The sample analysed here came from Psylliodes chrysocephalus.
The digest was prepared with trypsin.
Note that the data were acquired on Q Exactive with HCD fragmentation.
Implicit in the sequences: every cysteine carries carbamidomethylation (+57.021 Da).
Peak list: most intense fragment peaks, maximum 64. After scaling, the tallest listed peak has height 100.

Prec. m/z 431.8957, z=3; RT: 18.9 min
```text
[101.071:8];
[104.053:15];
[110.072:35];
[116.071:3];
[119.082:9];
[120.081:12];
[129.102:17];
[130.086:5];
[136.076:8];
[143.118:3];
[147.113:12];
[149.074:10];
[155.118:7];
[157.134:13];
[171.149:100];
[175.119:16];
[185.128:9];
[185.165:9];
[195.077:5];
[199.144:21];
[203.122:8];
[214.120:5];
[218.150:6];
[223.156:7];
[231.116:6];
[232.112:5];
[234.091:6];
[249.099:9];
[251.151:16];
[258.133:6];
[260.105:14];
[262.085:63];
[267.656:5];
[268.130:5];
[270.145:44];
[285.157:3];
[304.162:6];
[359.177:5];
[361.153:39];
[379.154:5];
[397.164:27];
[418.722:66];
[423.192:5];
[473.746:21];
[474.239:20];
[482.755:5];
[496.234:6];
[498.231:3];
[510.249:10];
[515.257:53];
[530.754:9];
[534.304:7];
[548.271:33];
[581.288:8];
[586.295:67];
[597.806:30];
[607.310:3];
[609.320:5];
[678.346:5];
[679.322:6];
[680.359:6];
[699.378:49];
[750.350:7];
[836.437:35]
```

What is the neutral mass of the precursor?
1292.665 Da; that is (m/z − 1.00728) times 3.

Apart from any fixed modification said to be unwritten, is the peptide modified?
No modifications to list.

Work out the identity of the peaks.
175.12 [y1 +R]; 304.16 [y2 +E]; 515.26 [y4 +PN]; 258.13 [y4++]; 586.30 [y5 +A]; 699.38 [y6 +L]; 836.44 [y7 +H]; 418.72 [y7++]; 482.76 [y8++ +Q]; 548.27 [y9++ +M]; 597.81 [y10++ +V]; 199.14 [b2 +VV]; 498.23 [y4-NH3]; 473.75 [y8-H2O++]; 474.24 [y8-NH3++]; 171.15 [a2]; 157.13 [int LA-CO]; 185.13 [int LA]; 203.12 [int VM-CO]; 223.16 [int HL-CO]; 231.12 [int VM]; 232.11 [int MQ-CO]; 251.15 [int HL]; 260.11 [int MQ]; 359.18 [int VMQ]; 397.16 [int MQH]; 496.23 [int VMQH]; 510.25 [int MQHL]; 101.07 [immonium Q]; 104.05 [immonium M]; 110.07 [immonium H]

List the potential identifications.
VVMQHLAPNER - 99%

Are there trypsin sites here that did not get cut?
Missed sites: 0.

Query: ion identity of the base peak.
Ion: a2. m/z: 171.149. Corresponds to the first 2 residues (VV), charge 1+, minus CO.